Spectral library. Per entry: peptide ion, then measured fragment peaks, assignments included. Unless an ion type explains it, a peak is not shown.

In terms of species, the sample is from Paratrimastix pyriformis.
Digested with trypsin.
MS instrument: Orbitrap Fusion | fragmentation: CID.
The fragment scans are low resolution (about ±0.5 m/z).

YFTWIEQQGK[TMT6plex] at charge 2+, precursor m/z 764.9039
283.21(6) = a2
311.14(6) = b2
376.36(12) = y1
394.19(5) = b3-18
412.20(10) = b3
433.32(77) = y2
544.26(5) = y3-17
559.28(17) = y7^2+
561.30(46) = y3
562.34(2) = y3 M+1
570.21(6) = a4
580.15(19) = b4-18
598.25(11) = b4
600.96(12) = y8-18^2+
609.75(37) = y8^2+
672.46(7) = y4-17
689.39(46) = y4
693.33(25) = b5-18
711.36(29) = b5
755.97(60) = p-18^2+
818.51(100) = y5
822.36(11) = b6-18
840.42(18) = b6
914.56(4) = y6-17
931.58(48) = y6
950.49(8) = b7-18
968.41(13) = b7
969.21(4) = b7 M+1
1078.56(9) = b8-18
1096.56(32) = b8
1117.70(15) = y7
1153.72(10) = b9
1218.71(8) = y8
Probability: 99%

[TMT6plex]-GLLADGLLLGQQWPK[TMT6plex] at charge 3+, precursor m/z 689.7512
376.27(3) = y1
435.32(3) = b7^2+
473.36(73) = y2
474.27(7) = y2 M+1
486.77(2) = y6^2+
491.79(11) = b8^2+
548.30(12) = b9^2+
576.84(6) = b10^2+
659.31(30) = y3
660.42(4) = y3 M+1
704.98(27) = b12^2+
787.49(6) = y4
798.04(100) = b13^2+
869.54(9) = b7
972.56(6) = y6
982.78(15) = b8
1095.77(11) = b9
1096.90(2) = b9 M+1
1152.91(3) = b10
1280.86(2) = b11
1408.93(2) = b12
Probability: 99%

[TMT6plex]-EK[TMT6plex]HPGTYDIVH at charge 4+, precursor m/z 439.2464
156.14(11) = y1
358.96(2) = b2^2+
368.28(3) = y3
427.54(100) = b3^2+
451.45(21) = y8^2+
463.18(16) = b8^3+
483.21(2) = y4
500.86(13) = b9^3+
533.96(11) = b10^3+
747.42(3) = y6
Probability: 99%